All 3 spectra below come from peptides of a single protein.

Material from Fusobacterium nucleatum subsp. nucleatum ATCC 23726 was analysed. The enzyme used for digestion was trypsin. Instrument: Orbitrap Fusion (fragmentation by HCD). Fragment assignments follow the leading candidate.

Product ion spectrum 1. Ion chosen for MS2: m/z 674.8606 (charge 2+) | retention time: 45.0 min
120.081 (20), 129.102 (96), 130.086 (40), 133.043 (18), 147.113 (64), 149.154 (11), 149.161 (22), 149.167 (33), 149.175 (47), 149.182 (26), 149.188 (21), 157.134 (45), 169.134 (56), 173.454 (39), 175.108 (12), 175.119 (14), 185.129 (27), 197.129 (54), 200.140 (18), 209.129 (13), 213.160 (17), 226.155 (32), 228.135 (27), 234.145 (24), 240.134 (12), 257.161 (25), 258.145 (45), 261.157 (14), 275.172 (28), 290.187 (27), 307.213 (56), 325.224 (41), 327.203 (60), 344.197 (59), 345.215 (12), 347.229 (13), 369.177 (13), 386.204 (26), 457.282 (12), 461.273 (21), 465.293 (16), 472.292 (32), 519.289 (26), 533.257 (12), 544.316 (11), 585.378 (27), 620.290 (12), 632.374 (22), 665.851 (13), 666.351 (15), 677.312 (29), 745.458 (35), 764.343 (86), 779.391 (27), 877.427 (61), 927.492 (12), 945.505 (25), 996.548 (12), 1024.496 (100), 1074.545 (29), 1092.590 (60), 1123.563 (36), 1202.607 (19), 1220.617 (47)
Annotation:
Imm-F 120.081
y1-H2O 129.102
y1-NH3 130.086
y1 147.113
int PV-CO 169.134
int PV 197.129
b2-NH3 209.129
b2 226.155
y2-H2O 257.161
y2-NH3 258.145
y2 275.172
b3-H2O 307.213
b3 325.224
int PVF 344.197
y3-H2O 386.204
int PVFI 457.282
b4 472.292
y4 533.257
int PVFIS 544.316
b5 585.378
y5 620.290
prec-H2O(2+) 665.851
prec-NH3(2+) 666.351
y6 677.312
y7 764.343
y8 877.427
b9-H2O 927.492
b9 945.505
y9 1024.496
b10 1074.545
y10 1123.563
b11 1202.607
y11 1220.617
Possible sequences:
#1 KPVFISGSEEQK: 99%

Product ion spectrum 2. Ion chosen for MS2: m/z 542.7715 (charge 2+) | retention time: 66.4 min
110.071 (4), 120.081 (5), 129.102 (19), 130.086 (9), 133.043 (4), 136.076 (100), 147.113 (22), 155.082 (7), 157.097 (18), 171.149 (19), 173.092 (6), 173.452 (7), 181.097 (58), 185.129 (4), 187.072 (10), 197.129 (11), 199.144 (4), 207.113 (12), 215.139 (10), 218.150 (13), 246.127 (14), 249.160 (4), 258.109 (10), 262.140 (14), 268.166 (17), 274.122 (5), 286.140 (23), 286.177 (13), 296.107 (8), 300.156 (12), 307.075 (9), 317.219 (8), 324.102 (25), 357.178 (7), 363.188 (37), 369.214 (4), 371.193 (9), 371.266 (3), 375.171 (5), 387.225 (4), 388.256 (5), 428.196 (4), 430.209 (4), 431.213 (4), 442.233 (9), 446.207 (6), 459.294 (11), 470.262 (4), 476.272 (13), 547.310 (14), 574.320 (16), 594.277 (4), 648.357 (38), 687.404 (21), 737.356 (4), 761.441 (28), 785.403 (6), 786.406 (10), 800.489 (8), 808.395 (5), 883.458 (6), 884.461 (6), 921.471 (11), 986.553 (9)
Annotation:
y1-H2O 129.102
y1-NH3 130.086
Imm-C(cam) 133.043
Imm-Y 136.076
y1 147.113
y2 262.140
int ITA-H2O 268.166
int ITA 286.177
a2 296.107
b2 324.102
y3 363.188
int C[+57.0215]IT 375.171
int TAIT 387.225
int C[+57.0215]ITA 446.207
y4 476.272
y5 547.310
y6 648.357
y7 761.441
y8 921.471
Possible sequences:
#1 YC[+57.0215]ITAITDK: 99%

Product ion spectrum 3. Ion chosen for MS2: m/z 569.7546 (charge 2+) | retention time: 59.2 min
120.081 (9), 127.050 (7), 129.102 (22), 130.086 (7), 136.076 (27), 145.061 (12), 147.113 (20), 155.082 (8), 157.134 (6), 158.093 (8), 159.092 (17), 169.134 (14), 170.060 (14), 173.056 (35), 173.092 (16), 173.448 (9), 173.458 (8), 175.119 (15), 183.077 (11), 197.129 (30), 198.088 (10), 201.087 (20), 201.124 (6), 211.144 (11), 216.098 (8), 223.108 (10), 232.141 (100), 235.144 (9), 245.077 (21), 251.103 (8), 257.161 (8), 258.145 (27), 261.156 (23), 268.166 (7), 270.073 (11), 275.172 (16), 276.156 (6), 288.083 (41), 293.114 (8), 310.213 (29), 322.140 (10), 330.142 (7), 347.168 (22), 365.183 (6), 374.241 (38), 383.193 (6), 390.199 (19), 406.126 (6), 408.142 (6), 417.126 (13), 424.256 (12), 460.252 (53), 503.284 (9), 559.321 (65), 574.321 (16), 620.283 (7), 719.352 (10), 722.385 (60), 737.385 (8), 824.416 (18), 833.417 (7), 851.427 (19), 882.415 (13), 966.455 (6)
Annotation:
Imm-Y 136.076
a2 145.061
y1-NH3 158.093
b2 173.056
y1 175.119
y2 232.141
int DE 245.077
b3-H2O 270.073
b3 288.083
int EY 293.114
y3-NH3 330.142
y3 347.168
int DEY 408.142
b4 417.126
y4 460.252
y5 559.321
y6 722.385
y7-H2O 833.417
y7 851.427
y8 966.455
Possible sequences:
#1 DGDEYVLN[+0.9840]GR: 99%

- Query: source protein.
  Acyl-CoA dehydrogenase, C-terminal domain protein (acdA, D5REL3).

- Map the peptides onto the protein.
  KPVFISGSEEQK (95-106), DGDEYVLNGR (142-151), YCITAITDK (164-172).

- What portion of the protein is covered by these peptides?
  8% (31 of 378 residues).